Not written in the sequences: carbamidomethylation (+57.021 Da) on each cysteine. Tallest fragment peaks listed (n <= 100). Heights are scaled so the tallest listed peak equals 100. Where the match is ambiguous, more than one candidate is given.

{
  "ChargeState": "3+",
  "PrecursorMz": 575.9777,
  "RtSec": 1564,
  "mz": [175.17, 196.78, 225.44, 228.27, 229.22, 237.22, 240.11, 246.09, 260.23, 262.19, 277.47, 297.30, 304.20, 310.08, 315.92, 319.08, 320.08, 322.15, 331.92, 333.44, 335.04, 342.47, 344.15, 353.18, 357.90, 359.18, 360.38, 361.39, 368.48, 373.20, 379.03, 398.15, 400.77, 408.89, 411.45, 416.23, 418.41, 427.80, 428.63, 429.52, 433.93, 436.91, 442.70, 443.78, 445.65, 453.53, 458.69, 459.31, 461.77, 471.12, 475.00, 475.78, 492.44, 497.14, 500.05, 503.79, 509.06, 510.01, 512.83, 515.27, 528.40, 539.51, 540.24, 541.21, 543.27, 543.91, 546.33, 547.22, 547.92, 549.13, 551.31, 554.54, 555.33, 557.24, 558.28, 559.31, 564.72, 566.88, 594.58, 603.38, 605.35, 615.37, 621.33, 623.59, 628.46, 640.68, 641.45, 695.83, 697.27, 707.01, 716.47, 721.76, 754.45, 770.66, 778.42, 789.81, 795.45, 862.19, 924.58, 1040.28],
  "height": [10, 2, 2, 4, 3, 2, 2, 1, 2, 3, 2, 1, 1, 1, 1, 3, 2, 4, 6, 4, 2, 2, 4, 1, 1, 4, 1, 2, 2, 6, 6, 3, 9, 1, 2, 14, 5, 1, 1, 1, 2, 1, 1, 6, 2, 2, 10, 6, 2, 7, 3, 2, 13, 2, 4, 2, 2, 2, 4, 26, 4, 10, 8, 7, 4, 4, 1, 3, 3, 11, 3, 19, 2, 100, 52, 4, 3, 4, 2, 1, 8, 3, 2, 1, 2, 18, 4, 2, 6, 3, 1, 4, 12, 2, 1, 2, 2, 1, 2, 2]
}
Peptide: M(ox)ANLAIIGSHSVNGVAR (0.99)
Modifications: oxidation on M1
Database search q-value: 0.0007
Protein: Alpha-1,4 glucan phosphorylase (C8U37_105122, A0A2T5IN29)
Taxon: Trichococcus patagoniensis
Residues whose order the peaks leave open: M1-A2, N3-L4, S9-H10, V12-A16
Annotated peaks: 175.17 = y1 | 400.77 = b8²⁺ | 492.44 = y10²⁺ | 512.83 = b10²⁺ | 540.24 = y11-NH3²⁺ or y11-H2O²⁺ | 549.13 = y11²⁺ | 605.35 = y12²⁺ | 615.37 = y6 | 640.68 = y13²⁺ | 754.45 = y15²⁺

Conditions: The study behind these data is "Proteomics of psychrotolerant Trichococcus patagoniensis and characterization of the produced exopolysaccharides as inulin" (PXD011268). The specimen is from Trichococcus patagoniensis. Experimental condition: strain: DSM 18806T; material: cells; treatment: growth at 0 °C; extract: French press lysate, in-gel tryptic digest; fraction: gel slice b. The digesting enzyme was trypsin. Note that the data were acquired on LTQ Orbitrap with CID fragmentation. Fragment tolerance: 0.5 m/z.